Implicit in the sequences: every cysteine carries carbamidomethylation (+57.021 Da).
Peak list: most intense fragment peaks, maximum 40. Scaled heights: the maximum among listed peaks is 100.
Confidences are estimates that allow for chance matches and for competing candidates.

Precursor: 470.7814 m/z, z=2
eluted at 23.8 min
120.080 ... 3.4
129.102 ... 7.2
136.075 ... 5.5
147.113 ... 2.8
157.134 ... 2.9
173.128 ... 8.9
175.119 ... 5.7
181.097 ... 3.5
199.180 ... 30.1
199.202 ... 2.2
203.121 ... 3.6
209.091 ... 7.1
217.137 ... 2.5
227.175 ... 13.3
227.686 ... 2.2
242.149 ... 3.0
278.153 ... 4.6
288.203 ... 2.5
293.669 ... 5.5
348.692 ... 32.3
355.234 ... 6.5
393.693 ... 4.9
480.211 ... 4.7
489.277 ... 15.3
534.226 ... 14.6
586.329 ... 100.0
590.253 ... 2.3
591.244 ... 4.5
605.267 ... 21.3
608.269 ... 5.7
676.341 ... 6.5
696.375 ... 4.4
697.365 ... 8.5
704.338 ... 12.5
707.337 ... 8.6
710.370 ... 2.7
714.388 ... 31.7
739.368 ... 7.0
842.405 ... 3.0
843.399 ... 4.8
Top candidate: LIQPGGSLR (prob. 0.99)
Modifications: none
Molecular formula: C41H73N13O12
Matched intensity: 62%
Specificity: one end was not made by the enzyme
Fragment annotation: 175.119 y1+; 199.180 a2+; 227.175 b2+; 242.149 internal IQ; 288.203 y2+; 293.669 y6++; 348.692 y7-H2O++; 355.234 b3+; 489.277 y5+; 586.329 y6+; 696.375 y7-H2O+; 697.365 y7-NH3+; 714.388 y7+

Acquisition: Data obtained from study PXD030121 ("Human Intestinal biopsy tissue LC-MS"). Biological source: Homo sapiens. Experimental condition: material: colon biopsy tissue; clinical group: severe ulcerative colitis; treatment: none (no infliximab history). The proteins had been digested by trypsin. Setup: Orbitrap Exploris 480, HCD.